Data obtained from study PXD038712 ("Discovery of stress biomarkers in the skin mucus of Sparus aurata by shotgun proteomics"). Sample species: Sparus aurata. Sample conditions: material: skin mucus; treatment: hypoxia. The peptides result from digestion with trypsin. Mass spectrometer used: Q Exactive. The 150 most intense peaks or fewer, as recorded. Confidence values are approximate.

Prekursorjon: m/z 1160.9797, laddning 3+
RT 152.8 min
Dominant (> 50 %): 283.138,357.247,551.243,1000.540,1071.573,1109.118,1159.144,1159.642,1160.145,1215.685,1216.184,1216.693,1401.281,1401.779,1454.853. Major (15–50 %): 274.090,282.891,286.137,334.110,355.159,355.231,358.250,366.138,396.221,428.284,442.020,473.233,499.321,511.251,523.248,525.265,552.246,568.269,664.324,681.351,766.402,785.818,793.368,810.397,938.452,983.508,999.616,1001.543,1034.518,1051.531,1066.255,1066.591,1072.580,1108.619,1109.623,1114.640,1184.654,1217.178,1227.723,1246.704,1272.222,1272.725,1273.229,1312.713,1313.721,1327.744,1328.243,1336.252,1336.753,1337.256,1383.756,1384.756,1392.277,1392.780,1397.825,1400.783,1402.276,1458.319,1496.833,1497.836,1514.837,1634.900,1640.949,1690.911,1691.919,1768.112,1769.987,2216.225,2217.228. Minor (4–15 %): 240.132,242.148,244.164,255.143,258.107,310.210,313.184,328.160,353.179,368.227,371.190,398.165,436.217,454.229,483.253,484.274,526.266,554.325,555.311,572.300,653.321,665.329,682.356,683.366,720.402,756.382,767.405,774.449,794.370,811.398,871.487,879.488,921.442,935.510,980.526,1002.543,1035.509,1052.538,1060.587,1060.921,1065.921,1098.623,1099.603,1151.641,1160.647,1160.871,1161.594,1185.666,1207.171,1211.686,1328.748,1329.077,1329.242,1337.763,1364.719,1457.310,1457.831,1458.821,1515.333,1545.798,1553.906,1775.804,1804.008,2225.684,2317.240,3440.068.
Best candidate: GLDPANLEQLITPLTTLGHLAQLAPEQFAAPLK [99%]
Calculated mass: 3479.9028 Da; Mass error: +4.2 ppm; Bonds covered: 21 of 32; Source protein: PDS5 cohesin associated factor B (PDS5B, A0A671XSJ4); Position in protein: 754-786; Species: Sparus aurata; Precursor neutral mass: 3479.917 Da; Order taken from the database: G1-D3, P4-A5, P13-T16, G18-H19, P25-E26, Q27-F28, P31-K33
Explained peaks: 240.13 is int AAP; 242.15 is int QL; 258.11 is int EQ; 283.14 is int PAN; 286.14 is b3; 313.18 is int LAQ; 353.18 is int LEQ-H2O; 355.16 is int PEQ; 355.23 is int QLI; 357.25 is y3; 358.25 is y3 isotope; 371.19 is int LEQ; 396.22 is int PANL; 398.17 is int DPAN; 428.28 is y4; 436.22 is b5-H2O; 454.23 is b5; 484.27 is int LEQL; 499.32 is y5; 525.27 is int PANLE; 526.27 is int PANLE isotope; 551.24 is b6-NH3; 552.25 is b6-NH3 isotope; 568.27 is b6; 653.32 is int PANLEQ; 664.32 is b7-NH3; 665.33 is b7-NH3 isotope; 681.35 is b7; 682.36 is b7 isotope; 774.45 is y7; 793.37 is b8-NH3; 794.37 is b8-NH3 isotope; 810.40 is b8; 811.40 is b8 isotope; 921.44 is b9-NH3; 938.45 is b9; 983.51 is y9-NH3; 1000.54 is y9; 1001.54 is y9 isotope; 1002.54 is y9 2nd isotope; 1034.52 is b10-NH3; 1051.53 is b10; 1052.54 is b10 isotope; 1065.92 is y30(3+); 1066.26 is y30(3+) isotope; 1066.59 is y30(3+) 2nd isotope; 1071.57 is y10; 1072.58 is y10 isotope; 1099.60 is y21-H2O(2+); 1108.62 is y21(2+); 1109.12 is y21(2+) isotope; 1109.62 is y21(2+) 2nd isotope; 1159.14 is y22(2+); 1159.64 is y22(2+) isotope; 1160.15 is y22(2+) 2nd isotope; 1160.65 is y22(2+) 3rd isotope; 1184.65 is y11; 1185.67 is y11 isotope; 1207.17 is y23-NH3(2+); 1215.69 is y23(2+); 1216.18 is y23(2+) isotope; 1216.69 is y23(2+) 2nd isotope; 1272.22 is y24(2+); 1272.73 is y24(2+) isotope; 1273.23 is y24(2+) 2nd isotope; 1312.71 is y12; 1313.72 is y12 isotope; 1327.74 is y25-NH3(2+); 1328.24 is y25-NH3(2+) isotope; 1328.75 is y25-NH3(2+) 2nd isotope; 1329.24 is y25-NH3(2+) 3rd isotope; 1336.25 is y25(2+); 1336.75 is y25(2+) isotope; 1337.26 is y25(2+) 2nd isotope; 1337.76 is y25(2+) 3rd isotope; 1383.76 is y13; 1384.76 is y13 isotope; 1392.28 is y26-NH3(2+); 1392.78 is y26-NH3(2+) isotope; 1400.78 is y26(2+); 1401.28 is y26(2+) isotope; 1401.78 is y26(2+) 2nd isotope; 1402.28 is y26(2+) 3rd isotope; 1457.31 is y27(2+); 1496.83 is y14; 1497.84 is y14 isotope; 1690.91 is y16; 1691.92 is y16 isotope; 1804.01 is y17; 2216.23 is y21; 2217.23 is y21 isotope; 2317.24 is y22